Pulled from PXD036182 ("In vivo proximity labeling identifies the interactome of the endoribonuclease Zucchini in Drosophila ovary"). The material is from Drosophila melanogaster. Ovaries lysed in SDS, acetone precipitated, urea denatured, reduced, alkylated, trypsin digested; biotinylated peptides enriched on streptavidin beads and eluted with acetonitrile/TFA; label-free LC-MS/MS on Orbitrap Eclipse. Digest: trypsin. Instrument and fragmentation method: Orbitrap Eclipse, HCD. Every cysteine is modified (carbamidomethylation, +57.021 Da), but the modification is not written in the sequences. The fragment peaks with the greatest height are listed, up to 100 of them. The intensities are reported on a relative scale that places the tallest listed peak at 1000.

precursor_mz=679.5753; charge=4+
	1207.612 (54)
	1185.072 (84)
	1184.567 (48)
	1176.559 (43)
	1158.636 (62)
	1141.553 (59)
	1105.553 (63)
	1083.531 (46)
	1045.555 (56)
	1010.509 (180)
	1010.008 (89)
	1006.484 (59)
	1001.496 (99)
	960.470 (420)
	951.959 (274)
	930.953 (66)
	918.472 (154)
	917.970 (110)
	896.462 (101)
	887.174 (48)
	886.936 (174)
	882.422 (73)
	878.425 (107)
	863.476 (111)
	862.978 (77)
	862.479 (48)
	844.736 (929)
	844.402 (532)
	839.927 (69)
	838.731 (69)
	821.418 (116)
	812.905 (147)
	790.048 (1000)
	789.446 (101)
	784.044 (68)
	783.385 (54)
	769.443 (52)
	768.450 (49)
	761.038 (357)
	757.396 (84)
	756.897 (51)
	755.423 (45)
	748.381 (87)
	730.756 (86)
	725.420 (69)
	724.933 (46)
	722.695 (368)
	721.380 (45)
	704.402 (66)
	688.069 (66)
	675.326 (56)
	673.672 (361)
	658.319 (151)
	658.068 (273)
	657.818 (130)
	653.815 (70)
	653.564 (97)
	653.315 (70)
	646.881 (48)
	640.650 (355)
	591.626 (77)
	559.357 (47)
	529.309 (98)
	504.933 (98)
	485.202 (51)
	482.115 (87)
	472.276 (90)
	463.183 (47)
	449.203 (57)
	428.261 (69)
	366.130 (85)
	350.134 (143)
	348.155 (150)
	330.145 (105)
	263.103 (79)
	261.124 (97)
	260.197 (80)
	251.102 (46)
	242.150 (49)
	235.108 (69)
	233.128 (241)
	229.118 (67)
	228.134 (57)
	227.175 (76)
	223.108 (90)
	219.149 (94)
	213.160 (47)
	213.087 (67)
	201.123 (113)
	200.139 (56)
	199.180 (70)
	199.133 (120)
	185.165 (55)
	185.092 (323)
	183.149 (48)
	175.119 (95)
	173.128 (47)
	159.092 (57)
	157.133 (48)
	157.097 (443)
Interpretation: SPYSDFVFMEAMFRQGYLSRGAR (99%)
PTMs: none; Chemical formula: C122H179N33O34S2; Precursor error: -0.5 ppm; Intensity explained: 70%; Cleavages seen: 12 of 22; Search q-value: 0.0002; Source protein: NADH dehydrogenase [ubiquinone] 1 alpha subcomplex subunit 10, mitochondrial (ND-42, P91929); Neutral mass: 2714.272 Da; Residues whose order the peaks leave open: M12-A22
Ions assigned: 175.12 y1, 721.38 y12²⁺, 756.90 y13²⁺, 504.93 y13³⁺, 821.42 y14²⁺, 886.94 y15²⁺, 591.63 y15³⁺, 960.47 y16²⁺, 640.65 y16³⁺, 1010.01 y17²⁺, 673.67 y17³⁺, 1083.53 y18²⁺, 722.70 y18³⁺, 761.04 y19³⁺, 1184.57 y20²⁺, 790.05 y20³⁺, 844.40 y21³⁺, 657.82 y22⁴⁺, 185.09 b2, 348.16 b3, 748.38 y13-NH3²⁺, 812.91 y14-NH3²⁺, 878.43 y15-NH3²⁺, 951.96 y16-NH3²⁺, 1001.50 y17-NH3²⁺, 330.15 b3-H2O, 157.10 a2, 173.13 internal-LS-CO, 201.12 internal-LS, 223.11 internal-YS-CO, 233.13 internal-PY-CO, 235.11 internal-DF-CO, 251.10 internal-YS, 261.12 internal-PY, 263.10 internal-DF, 350.13 internal-SDF, 366.13 internal-YSD, 449.20 internal-SDFV, 463.18 internal-PYSD, 658.07 y22⁴⁺+i, 658.32 y22⁴⁺+2i, 757.40 y13²⁺+i, 844.74 y21³⁺+i, 1010.51 y17²⁺+i, 1185.07 y20²⁺+i